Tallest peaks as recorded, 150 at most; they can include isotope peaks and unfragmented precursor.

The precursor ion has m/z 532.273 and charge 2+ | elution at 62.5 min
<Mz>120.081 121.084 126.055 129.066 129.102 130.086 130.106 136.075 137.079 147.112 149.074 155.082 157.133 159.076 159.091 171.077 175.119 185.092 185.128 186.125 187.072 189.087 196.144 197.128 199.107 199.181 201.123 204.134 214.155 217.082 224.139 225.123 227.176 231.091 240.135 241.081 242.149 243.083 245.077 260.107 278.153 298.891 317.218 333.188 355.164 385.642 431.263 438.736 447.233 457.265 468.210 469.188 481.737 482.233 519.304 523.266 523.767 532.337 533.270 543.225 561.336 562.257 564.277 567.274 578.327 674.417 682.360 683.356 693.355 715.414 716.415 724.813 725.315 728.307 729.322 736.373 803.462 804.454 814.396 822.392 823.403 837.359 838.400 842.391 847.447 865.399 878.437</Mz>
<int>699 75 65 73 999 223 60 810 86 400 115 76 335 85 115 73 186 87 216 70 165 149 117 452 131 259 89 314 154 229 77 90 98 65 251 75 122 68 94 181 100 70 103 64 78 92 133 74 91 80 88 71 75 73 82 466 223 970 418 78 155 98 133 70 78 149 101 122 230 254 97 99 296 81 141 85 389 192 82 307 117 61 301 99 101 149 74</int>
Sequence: QIEDFNIGK
Match probability: 99%
Modified residues: none
Chemical formula: C47H74N12O16
Monoisotopic mass: 1062.5346 Da
Intensity explained: 33%
Bonds covered: 7 of 8
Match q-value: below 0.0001
Taxon: Cricetulus griseus
Order not shown by the fragments: Q1-I2
Fragment ions: 120.08 immonium F | 121.08 immonium F isotope | 129.10 y1-H2O | 130.09 y1-NH3 | 130.11 y1-H2O isotope | 147.11 y1 | 204.13 y2 | 214.16 a2 | 224.14 b2-H2O | 225.12 b2-NH3 | 242.15 b2 | 317.22 y3 | 431.26 y4 | 468.21 b4-H2O | 469.19 b4-NH3 | 523.27 p-H2O++ | 523.77 p-H2O++ isotope | 578.33 y5 | 693.36 y6 | 729.32 b6-H2O | 822.39 y7 | 842.39 b7-H2O

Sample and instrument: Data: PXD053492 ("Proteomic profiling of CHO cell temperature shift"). The sample analysed here came from Cricetulus griseus. The sample: strain: CHO-K1 (monoclonal antibody producing); material: cells; medium: SFM-II; treatment: 37 °C (no shift). The enzyme used for digestion was trypsin. For these measurements the instrument was Orbitrap Eclipse and fragmentation was done by HCD.